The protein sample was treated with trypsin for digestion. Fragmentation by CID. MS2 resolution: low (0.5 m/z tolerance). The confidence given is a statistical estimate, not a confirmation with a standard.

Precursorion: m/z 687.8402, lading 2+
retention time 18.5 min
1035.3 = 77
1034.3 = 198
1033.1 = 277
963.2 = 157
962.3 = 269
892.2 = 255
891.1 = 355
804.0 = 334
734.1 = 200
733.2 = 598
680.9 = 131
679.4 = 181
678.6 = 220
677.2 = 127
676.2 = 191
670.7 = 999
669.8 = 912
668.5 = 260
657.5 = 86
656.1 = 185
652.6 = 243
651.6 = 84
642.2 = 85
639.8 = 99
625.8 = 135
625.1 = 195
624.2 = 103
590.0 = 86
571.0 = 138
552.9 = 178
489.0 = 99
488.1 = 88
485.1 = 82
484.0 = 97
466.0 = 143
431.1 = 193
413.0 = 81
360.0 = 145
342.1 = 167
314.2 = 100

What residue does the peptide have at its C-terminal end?
The residue is arginine (R).

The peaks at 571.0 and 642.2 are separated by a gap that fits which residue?
The interval measures 71.2 and matches alanine (A), residue mass 71.0.

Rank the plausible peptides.
AGGGVAASAGSTQANR
Probability correct: 0.99
Alternatives: none in contention

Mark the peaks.
  360.0 y(3)+
  488.1 y(4)+
  676.2 y(6)+
  733.2 y(7)+
  804.0 y(8)+
  891.1 y(9)+
  962.3 y(10)+
  1033.1 y(11)+
  342.1 b(5)+
  413.0 b(6)+
  484.0 b(7)+
  571.0 b(8)+
  642.2 b(9)+
  466.0 b(7)-H2O+
  552.9 b(8)-H2O+
  678.6 prec-H2O++
  734.1 y(7)+ 13C
  892.2 y(9)+ 13C
  963.2 y(10)+ 13C
  1034.3 y(11)+ 13C